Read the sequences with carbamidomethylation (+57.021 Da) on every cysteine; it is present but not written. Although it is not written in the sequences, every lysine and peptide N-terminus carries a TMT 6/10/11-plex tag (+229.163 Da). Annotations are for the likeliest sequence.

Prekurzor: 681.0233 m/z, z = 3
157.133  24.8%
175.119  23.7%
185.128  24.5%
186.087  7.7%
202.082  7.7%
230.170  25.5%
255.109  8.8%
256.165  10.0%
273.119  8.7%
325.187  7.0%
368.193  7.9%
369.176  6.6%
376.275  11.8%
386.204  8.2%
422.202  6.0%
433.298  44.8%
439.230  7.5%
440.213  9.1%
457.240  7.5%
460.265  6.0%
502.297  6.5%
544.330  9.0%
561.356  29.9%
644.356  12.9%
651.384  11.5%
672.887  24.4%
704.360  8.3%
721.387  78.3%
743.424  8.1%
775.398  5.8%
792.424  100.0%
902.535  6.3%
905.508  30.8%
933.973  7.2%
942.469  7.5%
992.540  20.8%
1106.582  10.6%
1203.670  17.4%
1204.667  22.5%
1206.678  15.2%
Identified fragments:
175.119  y1+ +R
644.356  b4+
743.424  b5+ +V
933.973  b16++
273.119  y2-NH3+
792.424  y7-H2O+
386.204  TANV internal
230.170  tag ion
Best candidate: QTANVLSGACGLHRGDR (60%)
Observed mass: 2040.048 Da

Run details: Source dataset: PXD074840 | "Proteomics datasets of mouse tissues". Source species: Mus musculus. Sample details: strain: C57BL/6N; sex: male and female mixed in TMT set. Enzyme: trypsin. Fragment spectra were generated by HCD and measured on Orbitrap Exploris 240.